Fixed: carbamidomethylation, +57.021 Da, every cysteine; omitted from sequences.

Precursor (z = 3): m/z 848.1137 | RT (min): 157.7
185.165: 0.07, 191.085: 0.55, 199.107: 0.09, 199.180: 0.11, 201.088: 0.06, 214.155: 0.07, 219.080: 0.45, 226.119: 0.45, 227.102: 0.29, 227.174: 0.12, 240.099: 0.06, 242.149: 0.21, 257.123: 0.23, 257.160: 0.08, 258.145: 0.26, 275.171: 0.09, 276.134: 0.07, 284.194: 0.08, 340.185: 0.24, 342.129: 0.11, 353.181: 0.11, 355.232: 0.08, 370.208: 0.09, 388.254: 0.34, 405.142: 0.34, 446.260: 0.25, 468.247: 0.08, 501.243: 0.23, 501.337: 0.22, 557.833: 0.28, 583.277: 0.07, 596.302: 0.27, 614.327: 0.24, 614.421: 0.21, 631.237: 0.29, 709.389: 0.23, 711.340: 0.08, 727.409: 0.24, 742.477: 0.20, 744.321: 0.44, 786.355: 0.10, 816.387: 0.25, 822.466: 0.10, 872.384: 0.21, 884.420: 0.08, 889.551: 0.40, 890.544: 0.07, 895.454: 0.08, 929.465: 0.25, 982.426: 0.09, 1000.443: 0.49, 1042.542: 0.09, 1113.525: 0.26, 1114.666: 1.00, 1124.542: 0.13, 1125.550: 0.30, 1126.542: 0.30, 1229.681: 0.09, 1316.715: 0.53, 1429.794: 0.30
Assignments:
mz,ion
275.171,y2
388.254,y3
501.337,y4
614.421,y5
742.477,y6
889.551,y7
1114.666,y9
557.833,y9 2+
1229.681,y10
1316.715,y11
1429.794,y12
219.080,b2
405.142,b4
631.237,b6
744.321,b7
872.384,b8
1000.443,b9
1113.525,b10
257.160,y2-H2O
258.145,y2-NH3
982.426,b9-H2O
191.085,a2
199.107,int. PE-CO
199.180,int. II-CO
214.155,int. IQ-CO
226.119,int. PQ
227.102,int. PE
227.174,int. II
242.149,int. IQ
257.123,int. QQ
276.134,int. QF
340.185,int. PEI
342.129,int. DPE
355.232,int. QII
370.208,int. IQQ
468.247,int. PEIQ
501.243,int. PQFQ
596.302,int. PEIQQ
614.327,int. PQFQI
709.389,int. PEIQQI
727.409,int. PQFQII
Candidates, best first:
1. SMADPEIQQIISDPQFQIILQK, probability 0.99
Modifications: none; Mass error: +1.7 ppm; Share of listed intensity explained: 81%; Cleavages seen: 16 of 21; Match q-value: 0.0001; From protein: Hsp70-Hsp90 organising protein (PBANKA_1010500, A0A509AMQ1); Residues: 505-526; Taxon: Plasmodium berghei; Measured neutral mass: 2541.319 Da

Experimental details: Proteins were subjected to digestion with trypsin. The instrument in this experiment was Q Exactive Plus.